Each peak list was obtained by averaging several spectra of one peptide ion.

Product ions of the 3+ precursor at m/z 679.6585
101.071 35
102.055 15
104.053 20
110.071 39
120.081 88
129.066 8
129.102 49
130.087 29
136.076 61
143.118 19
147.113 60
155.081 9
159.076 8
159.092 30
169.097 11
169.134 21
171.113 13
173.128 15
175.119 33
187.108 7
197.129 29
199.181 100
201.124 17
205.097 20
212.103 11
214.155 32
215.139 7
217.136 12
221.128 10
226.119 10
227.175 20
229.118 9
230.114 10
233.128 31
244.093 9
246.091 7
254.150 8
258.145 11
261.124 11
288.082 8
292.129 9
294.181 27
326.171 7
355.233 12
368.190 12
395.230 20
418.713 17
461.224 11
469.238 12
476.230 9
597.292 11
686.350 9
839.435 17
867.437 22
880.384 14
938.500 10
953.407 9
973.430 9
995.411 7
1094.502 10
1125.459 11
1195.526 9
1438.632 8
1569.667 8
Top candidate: LIQLMNETVDGDYQTFK with a sodium ion in place of a proton (+21.982 Da); the site is not settled
Assignment confidence: 0.99
Other possibilities: none found
Protein's organism: Escherichia coli
Assignments: y1+ at 147.113 | y2+ at 294.181 | y3+ at 395.230 | y5+ at 686.350 | y7+ at 880.384 | y8+ at 995.411 | y10+ at 1195.526 | y12+ at 1438.632 | y13+ at 1569.667 | b2+ at 227.175 | b3+ at 355.233 | y1-H2O+ at 129.102 | y1-NH3+ at 130.087 | a2+ at 199.181 | internal TV-CO at 173.128 | internal TV at 201.124 | internal QT-H2O at 212.103 | internal QT at 230.114 | internal NE at 244.093 | internal MN at 246.091 | internal YQ at 292.129 | imm. Q at 101.071 | imm. E at 102.055 | imm. M at 104.053 | imm. F at 120.081 | imm. Y at 136.076

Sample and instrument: In terms of species, the sample is from Escherichia coli. Acquired with HCD fragmentation.